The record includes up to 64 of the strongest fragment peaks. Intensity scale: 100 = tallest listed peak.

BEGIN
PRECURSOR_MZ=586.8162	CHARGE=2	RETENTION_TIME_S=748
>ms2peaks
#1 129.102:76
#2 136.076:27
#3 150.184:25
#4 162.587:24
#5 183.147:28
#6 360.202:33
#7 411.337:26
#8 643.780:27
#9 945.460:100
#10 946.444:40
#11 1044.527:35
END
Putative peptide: KVDELLDNAR
How sure: 0.90
Theoretical neutral mass: 1171.6197 Da
Intensity explained: 38%
Cleavages seen: 3 of 9
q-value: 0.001
Species: Eubacterium maltosivorans
Order not shown by the fragments: D3-D7, N8-R10
Peak identities: 360.202: y3+; 945.460: y8+; 1044.527: y9+

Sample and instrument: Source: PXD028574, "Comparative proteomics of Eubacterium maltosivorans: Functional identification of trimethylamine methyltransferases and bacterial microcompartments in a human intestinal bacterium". The origin of the sample is Eubacterium maltosivorans. Conditions of this sample: material: cells; medium: basal medium with 2.5 g/L peptone and 2.5 g/L yeast extract; time: late exponential phase. Cleaved with trypsin. MS/MS on Orbitrap Exploris 480, fragmentation by HCD.